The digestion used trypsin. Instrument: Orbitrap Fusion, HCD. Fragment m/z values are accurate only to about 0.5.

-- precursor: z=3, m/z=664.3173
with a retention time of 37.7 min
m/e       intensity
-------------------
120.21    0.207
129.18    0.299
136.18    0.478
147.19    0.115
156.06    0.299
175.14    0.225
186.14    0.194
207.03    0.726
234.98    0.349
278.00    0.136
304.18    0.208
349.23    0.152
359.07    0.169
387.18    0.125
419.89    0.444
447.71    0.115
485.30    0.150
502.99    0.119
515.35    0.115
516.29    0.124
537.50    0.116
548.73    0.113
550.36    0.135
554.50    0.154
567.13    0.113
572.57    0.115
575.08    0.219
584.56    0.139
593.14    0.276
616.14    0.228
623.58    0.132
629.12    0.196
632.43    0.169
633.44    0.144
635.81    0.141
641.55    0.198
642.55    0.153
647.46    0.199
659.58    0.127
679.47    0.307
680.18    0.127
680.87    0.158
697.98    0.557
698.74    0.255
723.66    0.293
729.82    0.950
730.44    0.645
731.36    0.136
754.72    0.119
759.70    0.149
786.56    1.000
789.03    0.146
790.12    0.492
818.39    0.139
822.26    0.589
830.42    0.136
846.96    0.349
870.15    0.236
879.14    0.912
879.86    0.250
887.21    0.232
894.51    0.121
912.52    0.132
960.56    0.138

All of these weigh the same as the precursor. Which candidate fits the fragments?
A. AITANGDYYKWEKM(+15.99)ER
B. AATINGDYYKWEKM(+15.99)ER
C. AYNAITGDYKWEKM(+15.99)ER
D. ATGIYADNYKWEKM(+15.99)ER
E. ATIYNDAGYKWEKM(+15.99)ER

Pick C, AYNAITGDYKWEKM(+15.99)ER.

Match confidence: 98%
Identified fragments:
136.18 → immonium Y
175.14 → y(1)
207.03 → a(2)
234.98 → b(2)
304.18 → y(2)
349.23 → b(3)
485.30 → b(9)(2+)
516.29 → b(5)-17
593.14 → y(8)(2+)
679.47 → y(10)(2+)
697.98 → b(12)-18(2+)
729.82 → y(11)(2+)
786.56 → y(12)(2+)
822.26 → y(13)(2+)
879.14 → y(14)(2+)
894.51 → y(6)
960.56 → y(15)(2+)